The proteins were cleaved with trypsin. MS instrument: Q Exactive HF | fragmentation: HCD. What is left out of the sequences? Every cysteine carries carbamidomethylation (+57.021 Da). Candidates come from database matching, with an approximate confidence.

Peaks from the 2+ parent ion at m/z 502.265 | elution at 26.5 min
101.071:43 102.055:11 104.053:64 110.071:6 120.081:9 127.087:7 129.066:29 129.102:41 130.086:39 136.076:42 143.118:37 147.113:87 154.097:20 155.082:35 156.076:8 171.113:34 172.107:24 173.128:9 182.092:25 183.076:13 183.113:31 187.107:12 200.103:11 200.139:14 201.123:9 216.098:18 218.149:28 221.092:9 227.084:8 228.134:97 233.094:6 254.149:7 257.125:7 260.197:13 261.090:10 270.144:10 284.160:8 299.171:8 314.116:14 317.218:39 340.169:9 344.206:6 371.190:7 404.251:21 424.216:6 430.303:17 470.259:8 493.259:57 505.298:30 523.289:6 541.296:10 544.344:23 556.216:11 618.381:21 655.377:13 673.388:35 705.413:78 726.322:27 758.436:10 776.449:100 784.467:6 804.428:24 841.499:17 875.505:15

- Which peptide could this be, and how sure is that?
  QAMENLGIK
Confidence: near certain, 99%

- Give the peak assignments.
  y_1 (147.113), imm(M) (104.053), precursor-18^2+ (493.259), a_1 (101.071), y_1-18 (129.102), y_3 (317.218), y_1-17 (130.086), y_6 (673.388), b_7-18 (726.322), b_2-18 (182.092), y_7 (804.428), a_2 (172.107), y_5 (544.344), y_4 (430.303), b_3-17 (314.116), y_6-18 (655.377), y_2 (260.197), b_2-17 (183.076), b_5-18 (556.216), b_2 (200.103), imm(E) (102.055)

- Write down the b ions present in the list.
  b2.

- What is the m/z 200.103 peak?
  Identity of m/z 200.103: b_2 - the first 2 residues (QA), charge 1+.